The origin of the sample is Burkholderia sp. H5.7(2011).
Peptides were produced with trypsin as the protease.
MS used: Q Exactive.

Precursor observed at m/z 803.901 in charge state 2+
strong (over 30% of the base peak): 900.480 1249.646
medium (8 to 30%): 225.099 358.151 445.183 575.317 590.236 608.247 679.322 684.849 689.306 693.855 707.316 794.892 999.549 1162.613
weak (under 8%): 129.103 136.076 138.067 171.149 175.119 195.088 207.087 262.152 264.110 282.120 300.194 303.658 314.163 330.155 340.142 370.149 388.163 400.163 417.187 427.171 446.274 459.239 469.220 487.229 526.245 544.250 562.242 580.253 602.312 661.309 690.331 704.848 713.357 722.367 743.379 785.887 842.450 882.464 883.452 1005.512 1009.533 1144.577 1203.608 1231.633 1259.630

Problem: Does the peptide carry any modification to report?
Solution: Modifications to report: none.

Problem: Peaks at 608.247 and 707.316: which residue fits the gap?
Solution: The peaks are 99.069 apart, matching valine (V) with residue mass 99.068.

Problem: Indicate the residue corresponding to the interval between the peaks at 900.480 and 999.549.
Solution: The gap amounts to 99.069; the matching residue is valine (V) at residue mass 99.068.

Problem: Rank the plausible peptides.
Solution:
1. YGHSYVPLDEALSR [0.99]

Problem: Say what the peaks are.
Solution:
136.076  Imm-Y
175.119  y1
195.088  internal GH
207.087  internal HS-H2O
225.099  internal HS
262.152  y2
264.110  internal GHS-H2O
282.120  internal GHS
330.155  a3
340.142  b3-H2O
358.151  b3
370.149  internal HSY-H2O
388.163  internal HSY
417.187  a4
427.171  b4-H2O
445.183  b4
446.274  y4
487.229  internal HSYV
575.317  y5
580.253  a5
590.236  b5-H2O
608.247  b5
679.322  a6
684.849  y12-H2O++
689.306  b6-H2O
693.855  y12++
707.316  b6
713.357  y13-H2O++
722.367  y13++
794.892  precursor-H2O++
882.464  y8-H2O
883.452  y8-NH3
900.480  y8
999.549  y9
1162.613  y10
1231.633  y11-H2O
1249.646  y11

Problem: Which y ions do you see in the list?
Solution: y1, y2, y4, y5, y8, y9, y10, y11, y12 and y13.